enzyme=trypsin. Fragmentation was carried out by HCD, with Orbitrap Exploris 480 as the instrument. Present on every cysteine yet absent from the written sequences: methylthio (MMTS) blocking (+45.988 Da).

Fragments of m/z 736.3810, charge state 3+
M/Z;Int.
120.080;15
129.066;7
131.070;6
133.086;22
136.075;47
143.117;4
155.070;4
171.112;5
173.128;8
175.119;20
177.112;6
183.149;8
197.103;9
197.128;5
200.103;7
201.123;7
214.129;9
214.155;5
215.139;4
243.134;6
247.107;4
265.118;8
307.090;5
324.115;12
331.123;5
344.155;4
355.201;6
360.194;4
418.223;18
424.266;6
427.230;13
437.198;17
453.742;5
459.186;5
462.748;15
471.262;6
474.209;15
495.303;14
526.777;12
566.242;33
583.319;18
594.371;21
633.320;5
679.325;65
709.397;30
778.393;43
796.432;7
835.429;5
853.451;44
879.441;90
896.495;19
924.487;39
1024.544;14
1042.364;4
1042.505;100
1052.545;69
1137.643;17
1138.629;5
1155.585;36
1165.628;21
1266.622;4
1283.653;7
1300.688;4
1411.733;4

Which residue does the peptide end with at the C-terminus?
R = arginine.

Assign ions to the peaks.
y1 +R 175.119
y2 +C 324.115
y3 +L 437.198
y4 +E 566.242
y5 +L 679.325
y6 +V 778.393
y7 +T 879.441
y8 +Y 1042.505
y9 +L 1155.585
y10 +Q 1283.653
b2 +GR 214.129
b4 +PI 424.266
b5 +A 495.303
b6 +V 594.371
b7 +D 709.397
b7^2 355.201
b8 +S 796.432
b9 +G 853.451
b9^2 427.230
b10 +A 924.487
b10^2 462.748
b11 +Q 1052.545
b11^2 526.777
b12 +L 1165.628
b12^2 583.319
y2-NH3 307.090
y10-NH3 1266.622
y10-H2O^2 633.320
b2-NH3 197.103
b9-H2O^2 418.223
b10-H2O^2 453.742
a10 896.495
a11 1024.544
int(GA) 129.066
int(AV-CO) 143.117
int(AV) 171.112
int(TV-CO) 173.128
int(AQ) 200.103
int(TV) 201.123
int(LE-CO) 215.139
int(LE) 243.134
int(YT-H2O) 247.107
int(YT) 265.118
int(DSGA) 331.123
int(SGAQ) 344.155
imm Y 136.075

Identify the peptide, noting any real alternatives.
{"GRPIAVDSGAQLYTVLELCR": "99%"}